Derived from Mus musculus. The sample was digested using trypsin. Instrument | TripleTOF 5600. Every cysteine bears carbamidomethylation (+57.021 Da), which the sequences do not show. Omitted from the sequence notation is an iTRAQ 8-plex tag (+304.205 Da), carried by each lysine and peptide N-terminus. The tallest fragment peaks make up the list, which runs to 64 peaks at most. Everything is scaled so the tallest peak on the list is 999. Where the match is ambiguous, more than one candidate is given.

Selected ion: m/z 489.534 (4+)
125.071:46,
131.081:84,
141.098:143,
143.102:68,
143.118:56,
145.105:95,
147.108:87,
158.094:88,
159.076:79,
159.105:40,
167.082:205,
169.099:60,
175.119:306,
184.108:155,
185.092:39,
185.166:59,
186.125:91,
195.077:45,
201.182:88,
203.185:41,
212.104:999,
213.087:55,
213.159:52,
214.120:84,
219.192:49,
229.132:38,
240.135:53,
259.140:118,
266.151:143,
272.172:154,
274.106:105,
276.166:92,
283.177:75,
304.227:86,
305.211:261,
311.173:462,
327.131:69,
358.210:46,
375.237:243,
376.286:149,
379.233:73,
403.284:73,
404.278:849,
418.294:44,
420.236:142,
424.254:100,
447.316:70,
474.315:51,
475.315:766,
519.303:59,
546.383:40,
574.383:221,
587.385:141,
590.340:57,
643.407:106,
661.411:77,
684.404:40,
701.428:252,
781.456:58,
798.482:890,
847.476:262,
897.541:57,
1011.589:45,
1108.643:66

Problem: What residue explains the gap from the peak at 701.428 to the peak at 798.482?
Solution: With a residue mass of 97.053, proline (P) matches the gap of 97.054.

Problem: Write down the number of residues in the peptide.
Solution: Residue count: 16.

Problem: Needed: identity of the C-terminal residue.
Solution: It is arginine (R).

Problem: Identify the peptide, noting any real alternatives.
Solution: VAVSADPNVPNVIVTR
Probability correct: 0.99

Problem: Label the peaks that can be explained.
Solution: {"175.119": "y(1)", "276.166": "y(2)", "375.237": "y(3)", "587.385": "y(5)", "701.428": "y(6)", "798.482": "y(7)", "897.541": "y(8)", "1011.589": "y(9)", "1108.643": "y(10)", "404.278": "b(1)", "475.315": "b(2)", "574.383": "b(3)", "661.411": "b(4)", "847.476": "b(6)", "158.094": "y(1)-NH3", "259.140": "y(2)-NH3", "358.210": "y(3)-NH3", "684.404": "y(6)-NH3", "781.456": "y(7)-NH3", "643.407": "b(4)-H2O", "376.286": "a(1)", "447.316": "a(2)", "546.383": "a(3)", "131.081": "int(SA-CO)", "159.076": "int(SA)", "184.108": "int(PN-CO)", "185.092": "int(DP-CO)", "185.166": "int(VI-CO)", "186.125": "int(NV-CO)", "212.104": "int(PN)", "213.087": "int(DP)", "213.159": "int(VI)", "214.120": "int(NV)", "311.173": "int(PNV)", "327.131": "int(DPN)", "424.254": "int(PNVI)", "305.211": "cleaved tag"}

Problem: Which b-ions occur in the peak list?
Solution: b1, b2, b3, b4 and b6.